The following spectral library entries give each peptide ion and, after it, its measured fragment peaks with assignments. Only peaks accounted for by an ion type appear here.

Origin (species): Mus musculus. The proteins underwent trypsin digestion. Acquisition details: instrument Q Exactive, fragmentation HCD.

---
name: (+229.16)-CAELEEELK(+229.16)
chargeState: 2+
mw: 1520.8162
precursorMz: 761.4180
mz: [102.056, 201.087, 230.171, 243.134, 305.184, 333.180, 376.223, 376.276, 404.217, 489.361, 505.266, 533.260, 618.350, 618.404, 646.344, 747.390, 747.446, 752.411, 752.912, 775.386, 876.497, 904.430, 989.574, 1005.476, 1033.472, 1146.561, 1189.656]
RelativeIntensity: [1.9, 2.1, 100.0, 1.6, 9.0, 25.4, 11.5, 51.6, 16.3, 25.9, 13.0, 52.9, 4.2, 11.8, 17.1, 3.5, 5.2, 3.7, 4.2, 24.4, 6.6, 20.4, 8.3, 5.0, 24.8, 6.5, 3.8]
annotation: ["imm E", "internal AE", "intact tag", "internal EL", "a1", "b1", "a2", "y1", "b2", "y2", "a3", "b3", "a4", "y3", "b4", "a5", "y4", "precursor-H2O(2+)", "precursor-H2O(2+) M+1", "b5", "y5", "b6", "y6", "a7", "b7", "b8", "y8"]
Estimated probability: 99%

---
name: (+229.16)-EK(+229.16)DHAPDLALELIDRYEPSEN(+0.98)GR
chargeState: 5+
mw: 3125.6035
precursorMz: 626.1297
mz: [102.055, 110.072, 112.088, 136.076, 157.134, 158.092, 175.119, 185.092, 185.129, 209.104, 213.087, 215.114, 215.140, 230.171, 232.141, 243.134, 284.124, 323.524, 326.172, 329.156, 330.141, 347.168, 347.202, 416.253, 417.897, 455.591, 455.925, 475.777, 479.272, 484.783, 520.301, 554.756, 563.242, 660.295, 668.811, 682.884, 718.402, 725.352, 789.875, 831.498, 846.417, 846.917, 952.398]
RelativeIntensity: [4.3, 12.2, 4.8, 4.0, 8.3, 7.0, 15.4, 8.2, 4.4, 3.6, 36.3, 5.3, 7.6, 11.0, 100.0, 8.4, 5.3, 22.3, 8.7, 3.6, 3.8, 16.2, 11.2, 97.9, 50.2, 9.7, 10.3, 6.0, 5.5, 72.3, 68.1, 8.8, 4.8, 18.4, 10.1, 15.7, 18.3, 12.7, 5.7, 9.0, 4.6, 6.7, 4.3]
annotation: ["imm E", "imm H", "imm R-NH3", "imm Y", "internal LA-CO", "y1-NH3", "y1", "internal PS", "internal LA", "internal HA", "internal PD", "y2-NH3", "internal LE-CO", "intact tag", "y2", "internal LE", "internal APD", "b4(3+)", "internal PDL", "y3-H2O", "y3-NH3", "y3", "b5(3+)", "b3(2+)", "b7(3+)", "b8(3+)", "b8(3+) M+1", "b4-H2O(2+)", "b9(3+)", "b4(2+)", "b5(2+)", "y9(2+)", "y5", "y6", "y11(2+)", "b8(2+)", "b9(2+)", "y12(2+)", "y13(2+)", "b3", "y14(2+)", "y14(2+) M+1", "y8"]
Estimated probability: 99%